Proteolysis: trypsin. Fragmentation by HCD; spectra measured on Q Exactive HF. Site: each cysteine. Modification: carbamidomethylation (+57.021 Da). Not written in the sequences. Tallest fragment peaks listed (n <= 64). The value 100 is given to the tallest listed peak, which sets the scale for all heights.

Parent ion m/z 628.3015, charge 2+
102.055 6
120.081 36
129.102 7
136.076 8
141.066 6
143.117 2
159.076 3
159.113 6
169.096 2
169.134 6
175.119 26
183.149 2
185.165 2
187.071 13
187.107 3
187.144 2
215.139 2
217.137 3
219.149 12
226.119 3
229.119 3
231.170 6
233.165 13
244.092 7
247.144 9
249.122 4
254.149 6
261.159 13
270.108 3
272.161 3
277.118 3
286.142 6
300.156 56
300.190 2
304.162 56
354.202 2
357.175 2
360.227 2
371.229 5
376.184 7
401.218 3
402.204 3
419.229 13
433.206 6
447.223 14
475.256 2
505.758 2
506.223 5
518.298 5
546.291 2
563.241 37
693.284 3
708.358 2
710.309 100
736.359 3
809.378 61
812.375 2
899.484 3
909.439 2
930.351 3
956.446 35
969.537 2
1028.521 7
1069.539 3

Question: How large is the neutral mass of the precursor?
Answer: 1254.588 Da, i.e. (m/z − 1.00728) × 2.

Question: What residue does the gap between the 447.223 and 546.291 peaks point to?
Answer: A difference of 99.068 is observed; it matches valine (V), residue mass 99.068.

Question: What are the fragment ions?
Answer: 102.055 imm E, 120.081 imm F, 159.076 a2, 175.119 y1, 187.071 b2, 219.149 FV-CO internal, 229.119 DL internal, 233.165 LF-CO internal, 247.144 FV internal, 261.159 LF internal, 272.161 a3, 300.156 b3, 304.162 y2, 360.227 LFV internal, 376.184 DLF internal, 419.229 a4, 447.223 b4, 475.256 DLFV internal, 506.223 y4, 518.298 a5, 546.291 b5, 563.241 y5, 693.284 y6-NH3, 710.309 y6, 809.378 y7, 956.446 y8, 1069.539 y9

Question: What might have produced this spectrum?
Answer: ADLFVFGSDER 99%

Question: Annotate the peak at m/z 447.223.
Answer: At m/z 447.223: b4, corresponding to the first 4 residues (ADLF), charge 1+.

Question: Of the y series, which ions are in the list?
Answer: y1, y2, y4, y5, y6, y7, y8 and y9.